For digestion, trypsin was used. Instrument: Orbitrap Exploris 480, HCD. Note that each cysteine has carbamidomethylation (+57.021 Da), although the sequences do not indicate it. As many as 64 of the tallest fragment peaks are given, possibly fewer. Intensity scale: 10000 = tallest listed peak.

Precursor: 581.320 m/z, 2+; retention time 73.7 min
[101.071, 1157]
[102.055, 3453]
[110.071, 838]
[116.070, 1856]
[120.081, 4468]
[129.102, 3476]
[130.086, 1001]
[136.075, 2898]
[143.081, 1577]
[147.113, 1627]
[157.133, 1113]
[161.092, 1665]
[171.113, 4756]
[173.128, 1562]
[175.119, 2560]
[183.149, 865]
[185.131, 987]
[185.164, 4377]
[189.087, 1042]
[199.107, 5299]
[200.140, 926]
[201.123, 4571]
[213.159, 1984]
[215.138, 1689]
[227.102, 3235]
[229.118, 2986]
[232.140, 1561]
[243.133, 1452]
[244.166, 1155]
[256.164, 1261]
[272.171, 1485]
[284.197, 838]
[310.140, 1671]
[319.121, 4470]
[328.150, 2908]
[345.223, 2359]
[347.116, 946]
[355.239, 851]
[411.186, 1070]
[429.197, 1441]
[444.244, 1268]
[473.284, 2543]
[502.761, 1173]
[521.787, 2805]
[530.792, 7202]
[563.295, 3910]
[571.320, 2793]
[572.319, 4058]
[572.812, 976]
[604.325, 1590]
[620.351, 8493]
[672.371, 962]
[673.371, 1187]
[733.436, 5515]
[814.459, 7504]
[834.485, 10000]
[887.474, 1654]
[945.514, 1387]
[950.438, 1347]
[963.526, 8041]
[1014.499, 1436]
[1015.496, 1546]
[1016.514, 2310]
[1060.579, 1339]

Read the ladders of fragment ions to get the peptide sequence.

From precursor m/z 581.320 and charge 2+, the neutral mass comes to 1160.625 Da.

y series, reading in from the C-terminus, initial value water plus a proton (19.018):
y1 175.119: +156.101 = R
y2 232.140: +57.021 = G
y3 345.223: +113.083 = L/I
y4 473.284: +128.061 = Q
y5 620.351: +147.067 = F
y6 733.436: +113.085 = L/I
y7 834.485: +101.049 = T
y8 963.526: +129.041 = E
y9 1060.579: +97.053 = P
The whole peptide (MH+) lies 101.05 above the last y ion, matching T

The b-ion series, read from the N-terminus, with a start of 1.007 (one proton):
b2 199.107: +198.100 = a mass that would fit P + T
b3 328.150: +129.043 = E
b4 429.197: +101.047 = T

TPETLFQLGR, calculated mass 1160.619 Da, is the peptide that was matched. The ladders do not distinguish L from I.

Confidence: 0.90
Fragment assignments:
175.119: y1
232.140: y2
345.223: y3
473.284: y4
620.351: y5
733.436: y6
834.485: y7
963.526: y8
1060.579: y9
530.792: y9(2+)
199.107: b2
328.150: b3
429.197: b4
945.514: y8-H2O
521.787: y9-H2O(2+)
310.140: b3-H2O
411.186: b4-H2O
171.113: a2
215.138: internal-TL
227.102: internal-PE
101.071: imm Q
102.055: imm E
120.081: imm F